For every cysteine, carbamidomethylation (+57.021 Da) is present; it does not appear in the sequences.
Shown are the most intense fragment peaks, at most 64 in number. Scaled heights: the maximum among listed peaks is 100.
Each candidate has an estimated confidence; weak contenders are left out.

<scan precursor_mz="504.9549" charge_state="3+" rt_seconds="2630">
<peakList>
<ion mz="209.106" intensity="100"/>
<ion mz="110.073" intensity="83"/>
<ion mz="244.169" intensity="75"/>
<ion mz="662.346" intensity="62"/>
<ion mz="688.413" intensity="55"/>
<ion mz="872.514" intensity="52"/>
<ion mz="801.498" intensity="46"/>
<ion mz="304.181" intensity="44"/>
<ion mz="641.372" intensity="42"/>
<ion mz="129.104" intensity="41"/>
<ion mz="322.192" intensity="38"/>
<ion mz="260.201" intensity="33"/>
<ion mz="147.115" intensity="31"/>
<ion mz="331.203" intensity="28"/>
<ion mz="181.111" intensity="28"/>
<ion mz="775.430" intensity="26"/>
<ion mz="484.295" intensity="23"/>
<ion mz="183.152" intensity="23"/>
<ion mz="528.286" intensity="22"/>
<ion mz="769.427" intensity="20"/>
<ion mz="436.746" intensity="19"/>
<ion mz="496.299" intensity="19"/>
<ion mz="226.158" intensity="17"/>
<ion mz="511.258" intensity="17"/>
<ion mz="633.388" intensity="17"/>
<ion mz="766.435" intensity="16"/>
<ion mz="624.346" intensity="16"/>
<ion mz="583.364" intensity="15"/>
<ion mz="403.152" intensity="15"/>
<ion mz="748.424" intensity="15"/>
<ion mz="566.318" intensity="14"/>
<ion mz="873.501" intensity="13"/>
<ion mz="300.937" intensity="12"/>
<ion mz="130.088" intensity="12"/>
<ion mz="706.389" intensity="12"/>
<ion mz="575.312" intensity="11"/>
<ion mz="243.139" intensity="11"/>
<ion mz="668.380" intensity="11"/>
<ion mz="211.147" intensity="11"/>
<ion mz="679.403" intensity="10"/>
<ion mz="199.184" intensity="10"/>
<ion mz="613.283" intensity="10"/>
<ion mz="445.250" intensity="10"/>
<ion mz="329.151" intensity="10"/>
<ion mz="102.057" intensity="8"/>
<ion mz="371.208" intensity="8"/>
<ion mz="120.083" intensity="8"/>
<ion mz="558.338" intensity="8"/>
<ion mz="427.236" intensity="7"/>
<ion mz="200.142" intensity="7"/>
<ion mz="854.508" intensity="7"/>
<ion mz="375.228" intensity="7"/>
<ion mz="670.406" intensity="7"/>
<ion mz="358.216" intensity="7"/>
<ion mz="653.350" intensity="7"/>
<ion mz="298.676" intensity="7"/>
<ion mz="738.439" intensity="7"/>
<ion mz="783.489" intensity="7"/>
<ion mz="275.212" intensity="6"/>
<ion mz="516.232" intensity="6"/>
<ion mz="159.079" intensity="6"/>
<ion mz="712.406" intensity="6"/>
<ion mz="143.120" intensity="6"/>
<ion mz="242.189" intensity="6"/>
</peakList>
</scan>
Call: AKDVNLPLSAEDIK, almost certain
Modified residues: none | Elemental formula: C66H113N17O23 | Calculated monoisotopic mass: 1511.8195 Da | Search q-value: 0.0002 | Observed mass: 1511.843 Da | Order taken from the database: A1-K2, D3-N5, A10-E11
Peak labels: 102.06 -> immonium E, 129.10 -> y_1-18, 130.09 -> y_1-17, 147.12 -> y_1, 200.14 -> b_2, 242.19 -> y_2-18, 260.20 -> y_2, 329.15 -> int(DVN), 375.23 -> y_3, 403.15 -> int(SAED), 436.75 -> y_8^2, 511.26 -> b_5-17, 528.29 -> b_5, 575.31 -> y_5, 624.35 -> b_6-17, 641.37 -> b_6, 662.35 -> y_6, 712.41 -> y_13-18^2, 775.43 -> y_7

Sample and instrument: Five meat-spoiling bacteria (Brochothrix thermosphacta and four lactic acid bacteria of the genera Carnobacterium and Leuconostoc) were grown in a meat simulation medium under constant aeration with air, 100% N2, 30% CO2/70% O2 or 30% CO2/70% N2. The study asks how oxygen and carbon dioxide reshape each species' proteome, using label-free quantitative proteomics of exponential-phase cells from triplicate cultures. The sample: material: bacterial cells; medium: meat simulation medium; time: exponential growth phase. The proteins had been digested by trypsin. Acquired on Q Exactive HF-X with HCD.